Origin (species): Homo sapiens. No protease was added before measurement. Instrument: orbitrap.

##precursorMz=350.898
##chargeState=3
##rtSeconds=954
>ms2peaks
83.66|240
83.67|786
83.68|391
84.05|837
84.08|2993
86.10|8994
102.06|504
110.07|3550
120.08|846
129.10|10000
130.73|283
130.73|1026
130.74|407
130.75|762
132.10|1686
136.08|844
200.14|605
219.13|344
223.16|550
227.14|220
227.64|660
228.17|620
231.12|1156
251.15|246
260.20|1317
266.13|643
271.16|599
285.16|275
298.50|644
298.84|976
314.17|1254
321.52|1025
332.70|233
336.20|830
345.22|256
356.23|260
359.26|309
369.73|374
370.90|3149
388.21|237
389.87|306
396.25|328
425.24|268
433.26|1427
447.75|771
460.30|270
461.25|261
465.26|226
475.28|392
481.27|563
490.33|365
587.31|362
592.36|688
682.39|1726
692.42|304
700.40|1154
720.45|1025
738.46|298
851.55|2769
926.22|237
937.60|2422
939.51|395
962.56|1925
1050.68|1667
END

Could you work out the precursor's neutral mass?
Take the m/z, subtract 1.00728, multiply what remains by 3, and you get 1049.672 Da.

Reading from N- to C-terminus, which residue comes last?
L/I, leucine or isoleucine.

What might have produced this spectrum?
{"AKHQKVVKL": "very high"}

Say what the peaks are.
84.05	imm(Q-NH3)
84.08	imm(K-NH3)
86.10	imm(L/I)
110.07	imm(H)
132.10	y1+
200.14	b2+
260.20	y2+
345.22	prec-NH3+++
356.23	internal QKV
359.26	y3+
396.25	b7++
460.30	b8++
465.26	b4+
490.33	y8++
692.42	b6+
851.55	y7+
1050.68	prec+

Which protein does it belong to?
Zinc finger RNA-binding protein (ZFR, Q96KR1), residues 404 to 412.

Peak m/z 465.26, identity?
It is b4+ at m/z 465.26: the first 4 residues (AKHQ), charge 1+.

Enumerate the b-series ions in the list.
b2, b4, b6, b7 and b8.

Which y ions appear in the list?
y1, y2, y3, y7 and y8.